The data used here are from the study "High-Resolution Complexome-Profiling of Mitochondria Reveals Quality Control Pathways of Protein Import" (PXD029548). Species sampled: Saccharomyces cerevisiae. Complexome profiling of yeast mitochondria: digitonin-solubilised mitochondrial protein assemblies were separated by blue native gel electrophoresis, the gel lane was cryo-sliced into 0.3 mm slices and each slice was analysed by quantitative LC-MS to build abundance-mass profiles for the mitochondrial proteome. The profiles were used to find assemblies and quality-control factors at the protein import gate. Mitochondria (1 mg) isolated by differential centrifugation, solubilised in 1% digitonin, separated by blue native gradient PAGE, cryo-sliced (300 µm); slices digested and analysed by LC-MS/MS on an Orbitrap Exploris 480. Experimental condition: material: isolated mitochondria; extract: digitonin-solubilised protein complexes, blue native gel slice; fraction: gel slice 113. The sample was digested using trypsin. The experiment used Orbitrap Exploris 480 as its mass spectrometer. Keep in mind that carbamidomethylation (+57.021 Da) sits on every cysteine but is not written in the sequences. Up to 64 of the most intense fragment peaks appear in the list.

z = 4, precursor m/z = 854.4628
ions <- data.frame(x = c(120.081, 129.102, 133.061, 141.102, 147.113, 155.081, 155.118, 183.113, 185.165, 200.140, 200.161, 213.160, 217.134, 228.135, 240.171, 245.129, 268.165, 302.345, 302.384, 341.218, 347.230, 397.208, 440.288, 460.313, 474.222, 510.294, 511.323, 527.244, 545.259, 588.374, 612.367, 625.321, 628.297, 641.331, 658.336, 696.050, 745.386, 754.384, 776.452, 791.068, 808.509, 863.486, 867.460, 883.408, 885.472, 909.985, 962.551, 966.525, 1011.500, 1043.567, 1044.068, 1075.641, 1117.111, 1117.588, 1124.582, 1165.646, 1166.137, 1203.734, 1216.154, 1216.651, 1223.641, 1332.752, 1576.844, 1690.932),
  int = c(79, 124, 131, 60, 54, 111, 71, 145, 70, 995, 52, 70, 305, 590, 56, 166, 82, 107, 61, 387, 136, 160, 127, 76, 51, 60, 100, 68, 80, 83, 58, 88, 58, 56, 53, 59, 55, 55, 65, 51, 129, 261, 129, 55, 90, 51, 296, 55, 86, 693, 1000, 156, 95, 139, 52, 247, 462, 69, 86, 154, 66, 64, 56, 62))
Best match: NIIVATGSEVTPFPGIEIDEEKIVSSTGALSLK [near certain]
Modifications: none
Theoretical neutral mass: 3413.8181 Da
Precursor mass error: +1.2 ppm
Intensity explained: 82%
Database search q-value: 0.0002
Source protein: Dihydrolipoyl dehydrogenase, mitochondrial (LPD1, P09624)
Precursor neutral mass: 3413.822 Da
Residues the ladder does not order: N1-I2, G7-E9, P14-G15, E17-I18, D19-E21, S26-T27, G28-A29, S31-L32
Peak assignments: F immonium (120.081); y1-H2O (129.102); y1 (147.113); int(PG) (155.081); int(IV-CO) (185.165); a2 (200.140); int(IV) (213.160); int(PF-CO) (217.134); b2 (228.135); int(PF) (245.129); int(PGI) (268.165); b3 (341.218); y3 (347.230); int(PGIE) (397.208); b4 (440.288); y4 (460.313); int(PGIEI) (510.294); b5 (511.323); y6 (588.374); b6 (612.367); int(PGIEID) (625.321); int(PFPGIE) (641.331); y20 3+ (696.050); y8 (776.452); y9 (863.486); b9-H2O (867.460); b9 (885.472); y17 2+ (909.985); y10 (962.551); y18 2+ (966.525); y20 2+ (1043.567); y20 2+ M+1 (1044.068); y11 (1075.641); y21 2+ (1117.111); y22 2+ (1165.646); y22 2+ M+1 (1166.137); y12 (1203.734); y23 2+ (1216.154); y23 2+ M+1 (1216.651); y15 (1576.844)